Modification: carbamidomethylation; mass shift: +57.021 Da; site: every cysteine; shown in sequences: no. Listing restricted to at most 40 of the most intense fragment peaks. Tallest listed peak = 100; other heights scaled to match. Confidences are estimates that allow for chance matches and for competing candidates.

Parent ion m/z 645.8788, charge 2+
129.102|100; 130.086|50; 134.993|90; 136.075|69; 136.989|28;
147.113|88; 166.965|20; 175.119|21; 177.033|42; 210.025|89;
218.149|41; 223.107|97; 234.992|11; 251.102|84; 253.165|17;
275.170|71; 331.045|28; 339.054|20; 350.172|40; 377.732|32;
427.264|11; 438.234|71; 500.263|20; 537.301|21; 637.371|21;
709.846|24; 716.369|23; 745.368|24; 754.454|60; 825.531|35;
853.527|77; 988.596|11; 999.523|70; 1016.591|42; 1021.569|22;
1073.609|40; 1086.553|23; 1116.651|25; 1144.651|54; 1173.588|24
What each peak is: {"y1-H2O": 129.10, "y1": 147.11, "b8": 853.53, "y3": 275.17, "y4": 438.23, "imm(Y)": 136.08, "b7": 754.45, "b11": 1144.65, "y1-NH3": 130.09, "b9": 1016.59, "y2": 218.15, "b10": 1073.61, "a8": 825.53, "b7²⁺": 377.73, "a11": 1116.65, "y10": 1021.57, "precursor-NH3²⁺": 637.37, "y5": 537.30, "b2-NH3": 253.17, "a9": 988.60, "b8²⁺": 427.26}
Candidate: IRTIAQAVYGAK
Match confidence: 99%
Alternative assignments: n/a
Molecular formula: C58H99N17O16
Mass error: -2.0 ppm
Intensity explained: 55%
Protein match: Monofunctional C1-tetrahydrofolate synthase, mitochondrial (MTHFD1L, Q6UB35)
Neutral mass: 1289.743 Da
Residues whose order the peaks leave open: I1-R2, T3-A7

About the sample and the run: Sampled organism(s): Homo sapiens. Conditions of this sample: strain: HEK293; material: cells; method: affinity purification LC-MS/MS, Q Exactive. Cleaved with trypsin. Fragmented using HCD.